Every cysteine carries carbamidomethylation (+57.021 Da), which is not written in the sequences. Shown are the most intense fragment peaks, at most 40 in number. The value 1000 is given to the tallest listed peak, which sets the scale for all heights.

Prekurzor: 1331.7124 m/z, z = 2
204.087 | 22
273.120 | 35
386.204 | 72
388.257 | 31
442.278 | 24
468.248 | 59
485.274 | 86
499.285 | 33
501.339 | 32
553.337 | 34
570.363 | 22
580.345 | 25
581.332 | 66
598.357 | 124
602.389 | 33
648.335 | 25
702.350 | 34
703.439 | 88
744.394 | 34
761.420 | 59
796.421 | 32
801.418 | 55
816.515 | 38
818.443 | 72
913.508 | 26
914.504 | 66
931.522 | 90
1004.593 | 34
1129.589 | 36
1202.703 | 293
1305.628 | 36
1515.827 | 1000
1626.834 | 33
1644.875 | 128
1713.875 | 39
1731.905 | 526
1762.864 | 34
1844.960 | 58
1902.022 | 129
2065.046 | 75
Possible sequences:
  VLSANIYGISEPSEPTSTITTLQLK [0.99]
PTMs: none; Elemental formula: C118H196N28O41; Mass error: -0.4 ppm; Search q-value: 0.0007; From protein: Myomesin-2 isoform X1 (myom2b, A0AC58H3X5); Residues: 542-566; Measured neutral mass: 2661.410 Da; Order not fixed by the main ion series: V1-N5, P12-E14, P15-T16, S17-T18, Q23-K25
Peak identities:
| m/z | ion |
|---|---|
| 1515.83 | y14 |
| 1731.91 | y16 |
| 1202.70 | y11 |
| 1902.02 | y18 |
| 1644.88 | y15 |
| 598.36 | b6 |
| 931.52 | b9 |
| 703.44 | y6 |
| 485.27 | b5 |
| 386.20 | LSAN internal |
| 818.44 | b8 |
| 581.33 | b6-NH3 |
| 914.50 | b9-NH3 |
| 468.25 | b5-NH3 |
| 761.42 | b7 |
| 801.42 | b8-NH3 |
| 1713.88 | y16-H2O |
| 816.52 | y7 |
| 1129.59 | b11-H2O |
| 273.12 | SAN internal |
| 744.39 | b7-NH3 |
| 1004.59 | y9 |
| 602.39 | y5 |
| 501.34 | y4 |
| 388.26 | y3 |
| 913.51 | b9-H2O |
| 580.35 | b6-H2O |
| 570.36 | a6 |

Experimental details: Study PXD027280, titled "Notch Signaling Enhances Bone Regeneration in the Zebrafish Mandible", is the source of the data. The sample was obtained from Danio rerio. Protease used: trypsin. The measurements were made on Q Exactive HF. Fragment peaks have been charge-reduced to 1+ wherever their charge could be determined.